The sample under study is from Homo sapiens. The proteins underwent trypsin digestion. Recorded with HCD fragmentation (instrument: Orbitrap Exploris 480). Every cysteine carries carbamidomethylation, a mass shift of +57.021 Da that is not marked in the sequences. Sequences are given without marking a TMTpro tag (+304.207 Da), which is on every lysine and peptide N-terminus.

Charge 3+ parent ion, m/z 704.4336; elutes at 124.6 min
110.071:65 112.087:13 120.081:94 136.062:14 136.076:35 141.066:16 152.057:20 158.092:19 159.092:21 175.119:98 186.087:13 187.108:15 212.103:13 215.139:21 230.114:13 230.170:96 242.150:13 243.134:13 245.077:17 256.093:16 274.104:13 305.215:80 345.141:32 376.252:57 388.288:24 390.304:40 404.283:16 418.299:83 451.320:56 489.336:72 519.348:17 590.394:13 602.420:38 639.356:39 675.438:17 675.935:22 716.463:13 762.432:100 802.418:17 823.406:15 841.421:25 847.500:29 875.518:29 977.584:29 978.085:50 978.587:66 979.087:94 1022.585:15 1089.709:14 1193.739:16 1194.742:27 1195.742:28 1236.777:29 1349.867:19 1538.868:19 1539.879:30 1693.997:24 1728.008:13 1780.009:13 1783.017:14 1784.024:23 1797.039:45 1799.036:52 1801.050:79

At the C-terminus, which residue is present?
That is arginine (R).

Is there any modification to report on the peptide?
None to report.

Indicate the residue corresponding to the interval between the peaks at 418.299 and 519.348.
The gap equals 101.049 and corresponds to threonine (T), which has a residue mass of 101.048.

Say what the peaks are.
| m/z | ion |
|---|---|
| 175.119 | y1 |
| 1089.709 | y6 |
| 1236.777 | y7 |
| 1349.867 | y8 |
| 675.438 | y8 2+ |
| 1693.997 | y11 |
| 847.500 | y11 2+ |
| 418.299 | b1 |
| 519.348 | b2 |
| 762.432 | b4 |
| 875.518 | b5 |
| 1022.585 | b6 |
| 158.092 | y1-NH3 |
| 590.394 | y2-NH3 |
| 390.304 | a1 |
| 345.141 | TQD internal |
| 112.087 | immonium R-NH3 |
| 120.081 | immonium F |
| 305.215 | tag ion |
| 675.935 | y8 2+ isotope |

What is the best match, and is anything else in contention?
ITQDIFQQLLKR
Confidence: 99%
Runners-up: none in contention

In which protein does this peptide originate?
Methionine--tRNA ligase, cytoplasmic (MARS1, P56192), residues 365 to 376.

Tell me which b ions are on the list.
b1, b2, b4, b5 and b6.

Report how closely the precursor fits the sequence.
The theoretical value, m/z 704.4326, yields a relative error of +1.4 ppm.

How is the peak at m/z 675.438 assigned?
m/z 675.438 represents y8 2+, namely the last 8 residues (IFQQLLKR), charge 2+.